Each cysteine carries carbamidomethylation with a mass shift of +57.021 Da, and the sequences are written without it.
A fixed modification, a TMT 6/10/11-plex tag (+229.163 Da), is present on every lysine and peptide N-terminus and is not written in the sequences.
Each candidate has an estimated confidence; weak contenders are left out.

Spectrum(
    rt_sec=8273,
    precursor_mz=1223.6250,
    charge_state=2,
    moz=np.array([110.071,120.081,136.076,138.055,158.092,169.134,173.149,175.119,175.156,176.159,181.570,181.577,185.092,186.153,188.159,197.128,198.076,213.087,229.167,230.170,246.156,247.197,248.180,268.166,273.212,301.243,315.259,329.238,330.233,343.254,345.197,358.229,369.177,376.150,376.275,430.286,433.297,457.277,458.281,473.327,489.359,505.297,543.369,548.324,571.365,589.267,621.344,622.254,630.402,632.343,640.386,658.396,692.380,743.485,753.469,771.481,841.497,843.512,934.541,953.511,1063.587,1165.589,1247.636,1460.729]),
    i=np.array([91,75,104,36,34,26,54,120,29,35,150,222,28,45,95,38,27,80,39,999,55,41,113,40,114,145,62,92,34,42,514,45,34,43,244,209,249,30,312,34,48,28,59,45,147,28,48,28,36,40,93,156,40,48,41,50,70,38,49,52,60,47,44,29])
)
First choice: DLISLYEAM[Oxidation]PDYLEDGK
Chance of being right: 0.99
Formula: C104[13C]8H174N20[15N]2O36S
Protein: RAS guanyl-releasing protein 1 (Rasgrp1, Q9Z1S3)
Annotation: 136.076 imm. Y, 230.170 tag ion, 345.197 b1, 376.150 int PDY, 376.275 y1, 430.286 a2, 433.297 y2, 458.281 b2, 543.369 a3, 548.324 y3, 571.365 b3, 630.402 a4, 640.386 b4-H2O, 658.396 b4, 743.485 a5, 753.469 b5-H2O, 771.481 b5, 934.541 b6, 953.511 y6, 1063.587 b7, 1165.589 y8

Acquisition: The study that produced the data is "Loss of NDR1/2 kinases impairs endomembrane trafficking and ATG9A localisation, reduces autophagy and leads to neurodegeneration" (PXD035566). The specimen is from Mus musculus. The sample: strain: C57BL/6J background; material: hippocampus; time: postnatal day 20; extract: total proteome (phospho-enrichment flow-through), high-pH reversed-phase fraction; tmt mix: 5 control and 5 Ndr1/2 double knockout hippocampi; fraction: high-pH fraction 4. Protease used: trypsin. Run on Orbitrap Eclipse, fragmented with HCD.